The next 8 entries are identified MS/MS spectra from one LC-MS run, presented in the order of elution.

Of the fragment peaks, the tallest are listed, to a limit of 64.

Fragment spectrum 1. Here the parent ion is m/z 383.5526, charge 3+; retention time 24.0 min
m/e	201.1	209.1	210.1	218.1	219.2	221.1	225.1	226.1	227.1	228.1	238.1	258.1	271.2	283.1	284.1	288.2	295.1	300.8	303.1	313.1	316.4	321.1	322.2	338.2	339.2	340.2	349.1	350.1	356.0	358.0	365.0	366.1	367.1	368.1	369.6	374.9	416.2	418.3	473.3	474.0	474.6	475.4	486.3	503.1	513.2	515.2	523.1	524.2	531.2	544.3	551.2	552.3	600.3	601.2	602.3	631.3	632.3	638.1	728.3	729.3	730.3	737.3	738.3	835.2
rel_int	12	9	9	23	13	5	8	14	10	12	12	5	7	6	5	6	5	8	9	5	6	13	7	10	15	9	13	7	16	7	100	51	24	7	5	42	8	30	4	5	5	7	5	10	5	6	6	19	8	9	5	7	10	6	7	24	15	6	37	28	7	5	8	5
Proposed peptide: SLGYPSQIRK
Conf.: near certain, 99%
Other contenders: -
Calculated mass: 1147.6350 Da
Precursor error: +0.9 ppm
Cleavages seen: 8 of 9
Protein: 3-dehydroquinate synthase (aroB, P31102)
Stretches of unproven order: R9-K10
Interpreted peaks: y2 (303.1); y3 (416.2); y4 (544.3); y5 (631.3); y6 (728.3); y6++ (365.0); y9++ (531.2); b2 (201.1); b3 (258.1)

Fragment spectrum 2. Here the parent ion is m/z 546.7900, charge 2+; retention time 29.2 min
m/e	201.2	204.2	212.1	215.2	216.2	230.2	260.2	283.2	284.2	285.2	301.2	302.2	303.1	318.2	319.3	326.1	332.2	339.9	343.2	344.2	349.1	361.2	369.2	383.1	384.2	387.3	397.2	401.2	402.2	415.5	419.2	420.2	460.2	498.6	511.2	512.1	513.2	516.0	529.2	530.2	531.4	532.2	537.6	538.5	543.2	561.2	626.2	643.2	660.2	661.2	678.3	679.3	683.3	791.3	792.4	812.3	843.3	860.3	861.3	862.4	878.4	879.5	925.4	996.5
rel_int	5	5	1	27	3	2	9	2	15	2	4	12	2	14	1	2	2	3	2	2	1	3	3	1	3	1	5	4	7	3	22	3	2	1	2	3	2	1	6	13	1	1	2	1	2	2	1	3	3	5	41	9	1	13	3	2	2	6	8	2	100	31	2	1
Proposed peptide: TISIMQTNGK
Conf.: near certain, 99%
Other contenders: -
Calculated mass: 1091.5645 Da
Precursor error: +0.9 ppm
Cleavages seen: 6 of 9
Protein: Iron(3+)-hydroxamate-binding protein FhuD (fhuD, P37580)
Stretches of unproven order: T1-I2, M5-Q6, G9-K10
Interpreted peaks: y2 (204.2); y3 (318.2); y4 (419.2); y6 (678.3); y7 (791.3); y8 (878.4); b2 (215.2); b3 (302.2); y3-NH3 (301.2); y4-H2O (401.2); y4-NH3 (402.2); y5-NH3 (530.2); y6-H2O (660.2); y8-NH3 (861.3); b3-H2O (284.2); b4-H2O (397.2); y4 isotope (420.2); y5-NH3 isotope (531.4); y6 isotope (679.3); y7 isotope (792.4); y8-NH3 isotope (862.4); y8 isotope (879.5)

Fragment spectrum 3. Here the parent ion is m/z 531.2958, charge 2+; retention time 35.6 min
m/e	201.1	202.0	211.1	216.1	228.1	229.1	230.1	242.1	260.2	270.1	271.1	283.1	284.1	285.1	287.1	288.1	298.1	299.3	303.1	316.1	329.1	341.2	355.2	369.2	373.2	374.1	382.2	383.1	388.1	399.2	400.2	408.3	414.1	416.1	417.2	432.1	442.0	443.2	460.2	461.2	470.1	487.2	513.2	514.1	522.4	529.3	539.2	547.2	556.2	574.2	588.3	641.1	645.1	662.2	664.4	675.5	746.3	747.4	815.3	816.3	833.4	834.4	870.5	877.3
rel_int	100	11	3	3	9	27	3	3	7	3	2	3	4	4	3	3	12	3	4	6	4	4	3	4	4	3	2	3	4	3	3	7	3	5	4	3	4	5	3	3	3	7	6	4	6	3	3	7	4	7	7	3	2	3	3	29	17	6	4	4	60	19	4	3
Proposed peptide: DLSASTNILK
Conf.: near certain, 99%
Other contenders: -
Calculated mass: 1060.5764 Da
Precursor error: +0.6 ppm
Cleavages seen: 7 of 9
Protein: tRNA nuclease WapA (wapA, Q07833)
Stretches of unproven order: D1-L2, L9-K10
Interpreted peaks: y2 (260.2); y3 (373.2); y4 (487.2); y5 (588.3); y6 (675.5); y7 (746.3); y8 (833.4); b2 (229.1); b3 (316.1); y2-H2O (242.1); b2-H2O (211.1); b3-H2O (298.1); b4-H2O (369.2); a2 (201.1); a3 (288.1); y7 isotope (747.4); y8 isotope (834.4)

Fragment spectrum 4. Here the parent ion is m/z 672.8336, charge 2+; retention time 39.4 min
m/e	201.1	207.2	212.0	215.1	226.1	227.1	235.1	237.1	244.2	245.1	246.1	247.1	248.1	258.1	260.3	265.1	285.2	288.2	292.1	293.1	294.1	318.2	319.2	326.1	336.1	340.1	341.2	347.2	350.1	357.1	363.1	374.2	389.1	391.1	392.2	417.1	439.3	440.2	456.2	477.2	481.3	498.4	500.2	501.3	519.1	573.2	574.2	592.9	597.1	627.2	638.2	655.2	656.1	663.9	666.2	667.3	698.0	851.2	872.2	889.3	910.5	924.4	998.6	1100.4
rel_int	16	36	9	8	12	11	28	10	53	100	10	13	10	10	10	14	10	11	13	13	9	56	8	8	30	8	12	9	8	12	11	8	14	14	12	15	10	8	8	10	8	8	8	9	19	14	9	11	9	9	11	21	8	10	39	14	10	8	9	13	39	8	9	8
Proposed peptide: AYTVPGHVQFPE
Conf.: very likely, 90%
Other contenders: -
Calculated mass: 1343.6510 Da
Precursor error: +1.2 ppm
Cleavages seen: 5 of 11
Protein: Expansin-YoaJ (yoaJ, O34918)
Stretches of unproven order: A1-Y2, P5-Q9, P11-E12
Interpreted peaks: y2 (245.1); y3 (392.2); y8 (910.5); y8++ (456.2); b2 (235.1); b3 (336.1); b10 (1100.4); y3-H2O (374.2); b3-H2O (318.2); b4-H2O (417.1); a2 (207.2); precursor-H2O++ (663.9)

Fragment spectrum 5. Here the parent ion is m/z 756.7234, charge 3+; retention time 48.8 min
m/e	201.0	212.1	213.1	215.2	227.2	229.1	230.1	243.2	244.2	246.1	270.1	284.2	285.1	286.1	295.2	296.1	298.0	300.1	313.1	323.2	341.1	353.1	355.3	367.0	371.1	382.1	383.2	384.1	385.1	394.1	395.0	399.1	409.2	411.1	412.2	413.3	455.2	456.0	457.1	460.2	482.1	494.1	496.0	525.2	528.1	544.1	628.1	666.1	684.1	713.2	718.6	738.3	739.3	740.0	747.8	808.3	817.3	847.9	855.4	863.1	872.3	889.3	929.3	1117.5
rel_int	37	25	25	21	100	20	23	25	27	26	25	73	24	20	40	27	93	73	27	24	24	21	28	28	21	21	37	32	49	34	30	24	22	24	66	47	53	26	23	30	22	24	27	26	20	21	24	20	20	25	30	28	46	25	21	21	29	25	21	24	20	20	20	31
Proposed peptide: GGPEAIEGILVDNADGHYTIVK
Conf.: very likely, 90%
Other contenders: -
Calculated mass: 2267.1434 Da
Precursor error: +2.2 ppm
Cleavages seen: 9 of 21
Protein: Spore coat protein B (cotB, P07789)
Stretches of unproven order: G1-P3, G8-D12, N13-D15, G16-Y18, T19-I20, V21-K22
Interpreted peaks: y2 (246.1); y4 (460.2); y7 (817.3); y7++ (409.2); y10 (1117.5); y15++ (808.3); y16++ (872.3); y17++ (929.3); b3 (212.1); b4 (341.1); b5 (412.2); b6 (525.2); y2-NH3 (229.1); b5-H2O (394.1)

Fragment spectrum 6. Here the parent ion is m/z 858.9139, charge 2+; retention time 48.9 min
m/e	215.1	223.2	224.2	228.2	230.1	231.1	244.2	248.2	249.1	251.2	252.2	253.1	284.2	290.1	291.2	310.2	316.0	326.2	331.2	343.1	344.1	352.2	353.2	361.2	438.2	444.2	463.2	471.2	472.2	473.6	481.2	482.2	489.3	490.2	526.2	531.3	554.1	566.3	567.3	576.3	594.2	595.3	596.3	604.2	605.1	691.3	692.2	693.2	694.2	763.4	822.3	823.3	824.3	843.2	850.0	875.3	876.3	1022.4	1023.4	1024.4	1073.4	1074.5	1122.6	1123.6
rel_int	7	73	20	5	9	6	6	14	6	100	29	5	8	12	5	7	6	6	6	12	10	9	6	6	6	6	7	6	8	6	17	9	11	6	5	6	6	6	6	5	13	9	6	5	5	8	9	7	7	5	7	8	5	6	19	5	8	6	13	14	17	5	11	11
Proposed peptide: STLNDITETGMMLYK
Conf.: very likely, 90%
Other contenders: -
Calculated mass: 1715.8110 Da
Precursor error: +1.3 ppm
Cleavages seen: 4 of 14
Protein: Uncharacterized protein YdbA (ydbA, P96596)
Stretches of unproven order: S1-D5, T7-M11, M12-L13, Y14-K15
Interpreted peaks: y2 (310.2); y4 (554.1); y9 (1073.4); y10++ (594.2); b5 (531.3); b3-H2O (284.2); precursor-H2O++ (850.0); y9 isotope (1074.5)

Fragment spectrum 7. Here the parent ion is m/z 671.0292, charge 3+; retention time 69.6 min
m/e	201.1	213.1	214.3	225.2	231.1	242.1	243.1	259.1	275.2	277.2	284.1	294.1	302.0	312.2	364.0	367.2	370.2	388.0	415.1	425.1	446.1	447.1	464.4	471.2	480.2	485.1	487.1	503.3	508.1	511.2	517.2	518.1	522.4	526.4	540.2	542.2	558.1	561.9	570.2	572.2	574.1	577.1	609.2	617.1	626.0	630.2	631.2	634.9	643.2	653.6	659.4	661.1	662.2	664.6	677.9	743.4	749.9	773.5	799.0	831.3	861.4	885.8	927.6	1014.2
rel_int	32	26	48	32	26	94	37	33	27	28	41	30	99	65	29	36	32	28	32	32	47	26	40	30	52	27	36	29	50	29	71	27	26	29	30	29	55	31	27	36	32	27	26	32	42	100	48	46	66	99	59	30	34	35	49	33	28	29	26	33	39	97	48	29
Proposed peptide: LQFSFEATQWNGLTIKK
Conf.: near certain, 99%
Other contenders: -
Calculated mass: 2010.0575 Da
Precursor error: +4.1 ppm
Cleavages seen: 6 of 16
Protein: Major biofilm matrix component (tasA, P54507)
Stretches of unproven order: L1-Q2, F3-E6, A7-Q9, G12-I15
Interpreted peaks: y2 (275.2); y6 (659.4); y7 (773.5); y8++ (480.2); y11++ (630.2); y15++ (885.8); b2 (242.1); a2 (214.3); y4-H2O or y8-H2O++ (471.2)

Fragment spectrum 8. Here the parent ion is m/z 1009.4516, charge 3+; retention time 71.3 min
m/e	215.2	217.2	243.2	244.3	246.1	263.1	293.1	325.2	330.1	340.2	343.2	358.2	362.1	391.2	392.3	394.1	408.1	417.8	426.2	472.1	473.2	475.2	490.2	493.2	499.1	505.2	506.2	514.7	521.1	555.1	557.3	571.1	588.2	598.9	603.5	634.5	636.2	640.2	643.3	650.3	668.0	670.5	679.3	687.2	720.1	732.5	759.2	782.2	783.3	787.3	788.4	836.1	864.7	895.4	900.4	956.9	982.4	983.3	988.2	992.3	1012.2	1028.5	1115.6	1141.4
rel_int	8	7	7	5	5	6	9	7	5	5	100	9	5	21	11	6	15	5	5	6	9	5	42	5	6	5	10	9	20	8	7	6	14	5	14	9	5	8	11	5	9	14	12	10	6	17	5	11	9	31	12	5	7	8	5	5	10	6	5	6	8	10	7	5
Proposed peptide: ELDQC(+57.02)LLTEYEFDSDWSLFEDPFK
Conf.: very likely, 90%
Other contenders: -
Calculated mass: 3025.3215 Da
Precursor error: +3.8 ppm
Cleavages seen: 8 of 23
Protein: Zinc chaperone YciC (yciC, P94400)
Stretches of unproven order: E1-L2, Q4-L6, L7-W16, F19-E20, P22-K24
Interpreted peaks: y3 (391.2); y4 (506.2); y6 (782.2); y7 (895.4); y8 (982.4); b2 (243.2); b3 (358.2); b6 (759.2); b3-H2O (340.2); a2 (215.2); a3 (330.1); y8 isotope (983.3)

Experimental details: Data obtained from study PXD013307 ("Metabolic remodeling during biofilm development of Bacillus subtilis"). The sample was sourced from Bacillus subtilis subsp. subtilis NCIB 3610 = ATCC 6051 = DSM 10. Conditions of this sample: strain: NCIB 3610; material: pellicle biofilm cells; time: 28 h. The proteins underwent trypsin digestion. The fragments were produced by HCD. Low-resolution MS/MS; allow 0.5 m/z on fragment masses.